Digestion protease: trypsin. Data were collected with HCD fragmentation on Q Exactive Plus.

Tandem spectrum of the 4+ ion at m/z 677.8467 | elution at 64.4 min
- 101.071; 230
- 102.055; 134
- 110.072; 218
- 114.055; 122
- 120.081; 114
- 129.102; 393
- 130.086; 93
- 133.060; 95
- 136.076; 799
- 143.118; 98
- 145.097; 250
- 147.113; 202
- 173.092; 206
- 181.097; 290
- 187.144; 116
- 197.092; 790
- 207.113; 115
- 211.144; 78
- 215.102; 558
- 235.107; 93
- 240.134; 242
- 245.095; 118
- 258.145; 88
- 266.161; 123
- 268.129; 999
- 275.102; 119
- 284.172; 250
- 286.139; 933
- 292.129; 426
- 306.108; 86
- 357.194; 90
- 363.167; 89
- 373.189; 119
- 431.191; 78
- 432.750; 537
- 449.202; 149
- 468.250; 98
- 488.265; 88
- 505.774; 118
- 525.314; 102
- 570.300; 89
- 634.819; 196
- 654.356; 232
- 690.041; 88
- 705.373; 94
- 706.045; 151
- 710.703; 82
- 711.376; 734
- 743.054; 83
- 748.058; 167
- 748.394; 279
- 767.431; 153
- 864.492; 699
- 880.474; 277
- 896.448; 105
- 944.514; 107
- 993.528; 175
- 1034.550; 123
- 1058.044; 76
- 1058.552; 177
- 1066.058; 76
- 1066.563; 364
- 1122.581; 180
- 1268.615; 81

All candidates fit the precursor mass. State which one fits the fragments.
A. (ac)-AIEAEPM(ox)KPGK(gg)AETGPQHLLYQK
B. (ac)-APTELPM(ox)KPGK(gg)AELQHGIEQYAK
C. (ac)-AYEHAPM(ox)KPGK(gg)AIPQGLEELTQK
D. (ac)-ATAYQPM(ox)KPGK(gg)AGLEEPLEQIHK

(D)

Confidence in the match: 90%
Runners-up: (ac)-ATAYQPM(ox)K(gg)PGKAGLEEPLEQIHK [10%]
Assigned peaks, assuming the first:
  101.071 imm. Q
  102.055 imm. E
  110.072 imm. H
  114.055 b1
  129.102 y1-H2O
  130.086 y1-NH3
  136.076 imm. Y
  145.097 internal TA-CO
  147.113 y1
  173.092 internal TA
  197.092 b2-H2O
  207.113 internal AY-CO
  211.144 internal PL
  215.102 b2
  235.107 internal AY
  245.095 internal PM(ox)
  258.145 a3
  266.161 y2-H2O
  268.129 b3-H2O
  284.172 y2
  286.139 b3
  292.129 internal YQ
  363.167 internal AYQ
  373.189 internal PM(ox)K
  431.191 b4-H2O
  432.750 y7^2
  449.202 b4
  488.265 y8-H2O^2
  525.314 y4
  654.356 y5
  711.376 y18^3
  864.492 y7
  880.474 y15^2
  944.514 y16^2
  993.528 y8
  1058.044 y18-NH3^2
  1058.552 y18-NH3^2 iso1
  1066.563 y18^2
  1122.581 y9